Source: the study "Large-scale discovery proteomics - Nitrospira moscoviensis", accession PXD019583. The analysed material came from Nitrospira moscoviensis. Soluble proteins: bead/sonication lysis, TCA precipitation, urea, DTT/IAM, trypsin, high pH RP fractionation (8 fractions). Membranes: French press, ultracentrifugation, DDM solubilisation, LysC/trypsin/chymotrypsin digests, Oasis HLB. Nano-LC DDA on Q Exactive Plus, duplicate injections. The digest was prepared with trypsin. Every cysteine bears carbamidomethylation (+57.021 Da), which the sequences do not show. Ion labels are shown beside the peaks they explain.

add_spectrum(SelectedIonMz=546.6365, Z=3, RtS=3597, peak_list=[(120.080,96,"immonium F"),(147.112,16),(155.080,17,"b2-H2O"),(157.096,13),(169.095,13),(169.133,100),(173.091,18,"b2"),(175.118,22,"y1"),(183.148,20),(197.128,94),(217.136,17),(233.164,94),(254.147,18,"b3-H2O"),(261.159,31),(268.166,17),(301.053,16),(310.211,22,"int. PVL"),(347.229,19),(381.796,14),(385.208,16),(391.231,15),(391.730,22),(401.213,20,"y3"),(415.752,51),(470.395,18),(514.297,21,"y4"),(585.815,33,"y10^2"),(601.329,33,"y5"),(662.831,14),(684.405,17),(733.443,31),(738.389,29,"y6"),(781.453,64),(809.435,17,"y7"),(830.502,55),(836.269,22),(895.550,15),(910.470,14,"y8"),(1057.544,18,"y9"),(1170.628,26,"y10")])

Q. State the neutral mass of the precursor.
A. Mass (neutral) 1636.888 Da, computed as (m/z − 1.00728) × 3.

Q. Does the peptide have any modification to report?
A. No reportable modification.

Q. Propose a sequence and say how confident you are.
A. ATVPVLFTAHSLPER (0.99)